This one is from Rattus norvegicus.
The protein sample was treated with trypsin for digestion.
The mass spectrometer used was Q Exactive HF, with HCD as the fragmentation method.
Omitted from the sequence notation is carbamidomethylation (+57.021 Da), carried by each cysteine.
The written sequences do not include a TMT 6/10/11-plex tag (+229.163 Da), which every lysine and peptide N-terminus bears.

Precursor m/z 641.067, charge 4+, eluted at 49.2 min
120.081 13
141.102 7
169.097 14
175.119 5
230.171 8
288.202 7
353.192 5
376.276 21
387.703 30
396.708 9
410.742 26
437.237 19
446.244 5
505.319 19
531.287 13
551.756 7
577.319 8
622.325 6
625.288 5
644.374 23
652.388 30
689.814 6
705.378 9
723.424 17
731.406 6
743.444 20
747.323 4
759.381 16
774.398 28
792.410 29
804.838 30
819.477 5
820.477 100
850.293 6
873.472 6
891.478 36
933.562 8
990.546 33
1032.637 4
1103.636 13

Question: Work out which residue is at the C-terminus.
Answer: Arginine [R].

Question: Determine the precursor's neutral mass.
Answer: Neutral mass = 4 × (m/z − 1.00728) = 2560.239 Da.

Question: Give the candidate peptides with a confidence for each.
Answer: NMFHPMDFEDDPLVLNEIR
Reliability: 0.99

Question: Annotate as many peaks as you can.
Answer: 120.081 (Imm-F) | 175.119 (y1) | 230.171 (whole tag) | 288.202 (y2) | 531.287 (y4) | 551.756 (b7 2+) | 622.325 (b3) | 625.288 (b8 2+) | 644.374 (y5) | 689.814 (b9 2+) | 743.444 (y6) | 747.323 (b10 2+) | 759.381 (b4) | 804.838 (b11 2+)
Probable second peptide in the scan: EAFQSVVLPAFEK/3 at m/z 641.71, with 376.276 (y1) | 505.319 (y2) | 577.319 (b3) | 652.388 (y3) | 705.378 (b4) | 723.424 (y4) | 792.410 (b5) | 820.477 (y5) | 891.478 (b6) | 933.562 (y6) | 990.546 (b7) | 1032.637 (y7) | 1103.636 (b8)